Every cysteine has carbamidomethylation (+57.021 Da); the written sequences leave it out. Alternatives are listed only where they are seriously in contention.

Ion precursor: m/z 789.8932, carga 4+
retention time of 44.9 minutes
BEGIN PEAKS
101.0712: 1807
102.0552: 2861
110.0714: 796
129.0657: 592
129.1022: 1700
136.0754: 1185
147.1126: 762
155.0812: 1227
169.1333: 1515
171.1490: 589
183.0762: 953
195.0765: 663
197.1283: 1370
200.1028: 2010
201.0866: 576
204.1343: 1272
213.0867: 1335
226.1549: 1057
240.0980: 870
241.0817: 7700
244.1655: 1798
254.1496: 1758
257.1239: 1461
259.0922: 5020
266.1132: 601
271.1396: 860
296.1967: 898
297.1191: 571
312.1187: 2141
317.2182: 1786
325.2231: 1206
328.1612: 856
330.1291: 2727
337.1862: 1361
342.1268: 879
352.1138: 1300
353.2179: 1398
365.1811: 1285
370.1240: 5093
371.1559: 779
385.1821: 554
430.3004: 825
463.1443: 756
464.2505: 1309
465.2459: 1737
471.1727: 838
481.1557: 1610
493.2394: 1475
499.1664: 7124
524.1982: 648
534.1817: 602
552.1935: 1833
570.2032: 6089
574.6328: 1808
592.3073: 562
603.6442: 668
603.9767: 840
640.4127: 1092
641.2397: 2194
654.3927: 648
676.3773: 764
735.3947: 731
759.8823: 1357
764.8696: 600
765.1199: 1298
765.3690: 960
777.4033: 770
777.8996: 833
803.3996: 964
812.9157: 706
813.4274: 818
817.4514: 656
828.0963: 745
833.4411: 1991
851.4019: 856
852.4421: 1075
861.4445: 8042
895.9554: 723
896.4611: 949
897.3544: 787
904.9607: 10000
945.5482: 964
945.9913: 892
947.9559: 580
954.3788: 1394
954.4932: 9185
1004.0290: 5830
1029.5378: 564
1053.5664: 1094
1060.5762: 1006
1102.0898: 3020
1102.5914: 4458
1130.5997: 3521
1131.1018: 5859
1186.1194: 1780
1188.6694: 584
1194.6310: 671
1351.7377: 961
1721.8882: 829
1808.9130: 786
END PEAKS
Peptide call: (pyro)-QEEEAAQQGPVVVSPASDYKDKYSHLIGK, confident
Modified residues: cyclisation to pyroglutamate on the N-terminus | Molecular formula: C139H214N36O48 | Monoisotopic mass: 3155.5411 Da | Precursor error: +0.8 ppm | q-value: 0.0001 | Protein match: Sperm-associated antigen 7 (SPAG7, O75391) | Protein's organism: Homo sapiens | Neutral mass: 3155.544 Da
Assigned peaks: 101.0712 is Imm-Q, 102.0552 is Imm-E, 110.0714 is Imm-H, 129.1022 is y1-H2O, 136.0754 is Imm-Y, 147.1126 is y1, 155.0812 is int. GP, 169.1333 is int. PV-CO, 183.0762 is int. EA-H2O, 197.1283 is int. PV, 200.1028 is int. AQ, 201.0866 is int. EA, 204.1343 is y2, 213.0867 is a2, 241.0817 is b2, 254.1496 is int. GPV, 257.1239 is int. QQ, 259.0922 is int. EE, 271.1396 is int. AAQ, 296.1967 is int. PVV, 312.1187 is int. EEA-H2O, 317.2182 is y3, 328.1612 is int. AQQ, 330.1291 is int. EEA, 342.1268 is a3, 352.1138 is b3-H2O, 353.2179 is int. GPVV, 370.1240 is b3, 371.1559 is int. PASD, 385.1821 is int. AQQG, 430.3004 is y4, 471.1727 is a4, 481.1557 is b4-H2O, 499.1664 is b4, 552.1935 is b5-H2O, 570.2032 is b5, 574.6328 is y15+++, 603.6442 is y16+++, 603.9767 is y16+++ isotope, 641.2397 is b6, 654.3927 is y6, 676.3773 is y11++, 777.4033 is y13++, 777.8996 is y13++ isotope, 812.9157 is y14++, 817.4514 is y7, 852.4421 is y15-H2O++, 861.4445 is y15++, 895.9554 is y16-H2O++, 896.4611 is y16-H2O++ isotope, 897.3544 is b8, 904.9607 is y16++, 945.5482 is y8, 954.3788 is b9, 954.4932 is y17++, 1004.0290 is y18++, 1053.5664 is y19++, 1060.5762 is y9, 1102.0898 is y20++, 1102.5914 is y20++ isotope, 1130.5997 is y21++, 1131.1018 is y21++ isotope, 1186.1194 is y22-NH3++, 1188.6694 is y10, 1194.6310 is y22++, 1351.7377 is y11, 1721.8882 is y15, 1808.9130 is y16

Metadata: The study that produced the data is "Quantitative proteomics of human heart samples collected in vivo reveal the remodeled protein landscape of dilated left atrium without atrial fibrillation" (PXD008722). Species: Homo sapiens. Recorded for this sample: material: right atrium biopsy; clinical group: mitral valve regurgitation; fraction: 3. The proteins were cleaved with trypsin. The instrument in this experiment was Q Exactive; ions were fragmented by HCD.